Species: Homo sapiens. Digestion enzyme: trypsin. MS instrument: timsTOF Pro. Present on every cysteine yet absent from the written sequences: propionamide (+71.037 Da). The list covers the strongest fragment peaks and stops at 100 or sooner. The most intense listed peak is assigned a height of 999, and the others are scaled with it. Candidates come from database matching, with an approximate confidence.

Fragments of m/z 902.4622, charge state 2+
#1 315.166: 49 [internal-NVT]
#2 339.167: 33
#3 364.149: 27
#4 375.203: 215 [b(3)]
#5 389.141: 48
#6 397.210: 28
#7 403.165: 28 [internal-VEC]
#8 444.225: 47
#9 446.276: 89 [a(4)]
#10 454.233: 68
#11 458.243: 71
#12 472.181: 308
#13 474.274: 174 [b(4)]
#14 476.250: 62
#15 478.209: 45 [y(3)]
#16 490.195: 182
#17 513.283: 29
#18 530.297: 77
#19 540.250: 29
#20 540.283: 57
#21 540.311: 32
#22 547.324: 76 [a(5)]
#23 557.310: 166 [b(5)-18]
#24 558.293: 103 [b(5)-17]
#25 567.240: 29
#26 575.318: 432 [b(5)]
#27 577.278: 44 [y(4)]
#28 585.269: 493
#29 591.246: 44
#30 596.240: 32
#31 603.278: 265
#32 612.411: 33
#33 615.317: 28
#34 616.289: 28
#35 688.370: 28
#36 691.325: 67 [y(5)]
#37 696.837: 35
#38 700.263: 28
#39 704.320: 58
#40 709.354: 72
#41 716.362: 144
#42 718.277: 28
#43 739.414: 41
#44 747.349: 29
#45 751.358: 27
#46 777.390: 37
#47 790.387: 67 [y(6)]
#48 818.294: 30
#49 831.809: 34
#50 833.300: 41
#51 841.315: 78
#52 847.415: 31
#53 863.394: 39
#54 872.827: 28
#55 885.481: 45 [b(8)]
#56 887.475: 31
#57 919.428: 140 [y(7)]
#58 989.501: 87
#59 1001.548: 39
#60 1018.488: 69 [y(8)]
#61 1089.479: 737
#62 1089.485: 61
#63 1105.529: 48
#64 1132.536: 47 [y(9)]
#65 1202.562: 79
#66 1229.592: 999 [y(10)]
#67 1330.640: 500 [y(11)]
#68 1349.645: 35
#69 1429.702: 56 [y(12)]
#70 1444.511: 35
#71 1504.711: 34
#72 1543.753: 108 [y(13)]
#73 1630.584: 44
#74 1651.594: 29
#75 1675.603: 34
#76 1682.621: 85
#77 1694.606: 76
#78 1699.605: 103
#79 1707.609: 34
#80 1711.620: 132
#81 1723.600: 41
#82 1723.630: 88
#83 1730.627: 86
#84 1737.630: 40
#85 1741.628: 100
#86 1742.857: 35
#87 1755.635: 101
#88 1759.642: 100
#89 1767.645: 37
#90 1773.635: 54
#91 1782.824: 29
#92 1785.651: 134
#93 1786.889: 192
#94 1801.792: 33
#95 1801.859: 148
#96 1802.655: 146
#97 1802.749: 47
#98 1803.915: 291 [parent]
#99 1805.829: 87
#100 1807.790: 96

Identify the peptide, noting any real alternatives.
FLNVTPNVEVNVECR
Conf.: 99%

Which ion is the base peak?
The peak at m/z 1229.592 comes from y(10), that is, the last 10 residues (PNVEVNVECR), charge 1+.